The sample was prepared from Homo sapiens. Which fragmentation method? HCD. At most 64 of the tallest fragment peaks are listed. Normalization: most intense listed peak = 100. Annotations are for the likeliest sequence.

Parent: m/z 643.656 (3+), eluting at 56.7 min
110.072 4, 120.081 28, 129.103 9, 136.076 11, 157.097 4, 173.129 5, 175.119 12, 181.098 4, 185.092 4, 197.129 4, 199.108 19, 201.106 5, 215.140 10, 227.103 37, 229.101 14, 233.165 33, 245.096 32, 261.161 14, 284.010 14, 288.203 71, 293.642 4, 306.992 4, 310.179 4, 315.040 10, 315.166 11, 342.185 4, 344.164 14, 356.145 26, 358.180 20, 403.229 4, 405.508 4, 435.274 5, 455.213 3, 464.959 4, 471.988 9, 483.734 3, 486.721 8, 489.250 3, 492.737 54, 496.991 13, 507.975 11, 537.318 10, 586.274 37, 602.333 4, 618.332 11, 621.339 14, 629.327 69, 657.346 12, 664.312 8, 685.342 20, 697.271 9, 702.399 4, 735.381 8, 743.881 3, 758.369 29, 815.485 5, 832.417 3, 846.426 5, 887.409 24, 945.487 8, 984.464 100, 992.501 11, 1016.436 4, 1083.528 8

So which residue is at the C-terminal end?
Arginine (R)

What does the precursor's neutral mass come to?
1927.946 Da, which is the difference m/z − 1.00728 multiplied by 3.

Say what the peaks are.
175.119 -> y1 +R; 288.203 -> y2 +L; 403.229 -> y3 +D; 629.327 -> y5 +PE; 315.166 -> y5(2+); 758.369 -> y6 +E; 887.409 -> y7 +E; 984.464 -> y8 +P; 492.737 -> y8(2+); 1083.528 -> y9 +V; 664.312 -> y11(2+) +PM[+15.9949]; 261.161 -> b2 +FL; 489.250 -> b4 +PM; 602.333 -> b5 +L; 846.426 -> b7 +PM[+15.9949]; 945.487 -> b8 +V; 483.734 -> y8-H2O(2+); 233.165 -> a2; 197.129 -> int VP; 199.108 -> int PE-CO; 201.106 -> int PM-CO; 227.103 -> int PE; 229.101 -> int PM; 245.096 -> int PM[+15.9949]; 342.185 -> int LPM; 344.164 -> int PM[+15.9949]V; 356.145 -> int PEE; 358.180 -> int LPM[+15.9949]; 455.213 -> int VPEE; 586.274 -> int PMLPM[+15.9949]; 685.342 -> int PMLPM[+15.9949]V; 697.271 -> int PEEPED; 120.081 -> immonium F

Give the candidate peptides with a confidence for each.
FLPMLPM[+15.9949]VPEEPEDLR
Reliability: 98%
Next best: none in contention

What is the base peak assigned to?
The ion y8 accounts for m/z 984.464: the last 8 residues (PEEPEDLR), charge 1+.

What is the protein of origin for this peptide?
Fibroblast growth factor 19 (FGF19, O95750), residues 165 to 180.